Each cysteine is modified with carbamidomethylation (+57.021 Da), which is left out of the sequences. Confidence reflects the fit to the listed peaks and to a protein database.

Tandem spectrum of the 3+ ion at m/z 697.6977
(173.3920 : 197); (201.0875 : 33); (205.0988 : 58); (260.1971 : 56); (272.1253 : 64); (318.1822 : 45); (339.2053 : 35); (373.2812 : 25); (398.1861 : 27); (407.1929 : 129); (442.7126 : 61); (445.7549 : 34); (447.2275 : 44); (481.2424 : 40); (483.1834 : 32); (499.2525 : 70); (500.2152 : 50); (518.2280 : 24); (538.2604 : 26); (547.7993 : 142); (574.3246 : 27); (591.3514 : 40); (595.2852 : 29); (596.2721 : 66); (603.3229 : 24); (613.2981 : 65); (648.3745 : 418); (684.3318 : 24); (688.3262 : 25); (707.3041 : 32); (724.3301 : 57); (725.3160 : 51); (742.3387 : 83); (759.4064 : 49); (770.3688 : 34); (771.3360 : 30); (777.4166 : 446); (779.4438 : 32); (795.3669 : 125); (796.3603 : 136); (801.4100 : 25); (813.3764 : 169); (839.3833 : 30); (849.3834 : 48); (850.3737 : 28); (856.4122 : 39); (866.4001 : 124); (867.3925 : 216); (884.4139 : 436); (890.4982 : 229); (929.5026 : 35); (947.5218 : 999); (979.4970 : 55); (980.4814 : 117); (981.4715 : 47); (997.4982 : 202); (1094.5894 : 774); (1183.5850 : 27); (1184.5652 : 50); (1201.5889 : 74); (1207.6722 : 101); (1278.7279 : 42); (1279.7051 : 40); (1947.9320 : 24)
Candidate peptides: {"EAALNGGEAAIFGLEGW[+31.9898]LLK": "90%"}
Modifications: dioxidation on W17
Molecular formula: C95H147N23O30
Monoisotopic mass: 2090.0684 Da
Mass error: +1.4 ppm
Matched intensity: 80%
Source protein: Aspartyl/asparaginyl beta-hydroxylase (FEAC_21390, A0A0D8FS92)
Matched peaks:
- 201.09: b2
- 205.10: internal FG
- 260.20: y2
- 272.13: b3
- 318.18: internal IFG
- 373.28: y3
- 445.75: y7(2+)
- 447.23: internal FGLE
- 481.24: b5-18
- 499.25: b5
- 518.23: internal LEGW[+31.9898]
- 538.26: b6-18
- 547.80: y9(2+)
- 574.32: y4-17
- 591.35: y4
- 595.29: b7-18
- 596.27: b7-17
- 613.30: b7
- 648.37: y5
- 724.33: b8-18
- 725.32: b8-17
- 742.34: b8
- 759.41: y6-18
- 777.42: y6
- 795.37: b9-18
- 813.38: b9
- 866.40: b10-18
- 867.39: b10-17
- 884.41: b10
- 890.50: y7
- 947.52: y8
- 997.50: b11
- 1094.59: y9
- 1183.59: b13-18
- 1184.57: b13-17
- 1201.59: b13
- 1207.67: y10

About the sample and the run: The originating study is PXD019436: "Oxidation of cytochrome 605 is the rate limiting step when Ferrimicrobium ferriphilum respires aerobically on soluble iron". Derived from Ferrimicrobium acidiphilum DSM 19497. Sample conditions: run type: fraction series; strain: DSM 19497; material: cells; fraction: basic reverse phase fraction 02. The protease here was trypsin. Measured on Orbitrap Fusion (HCD).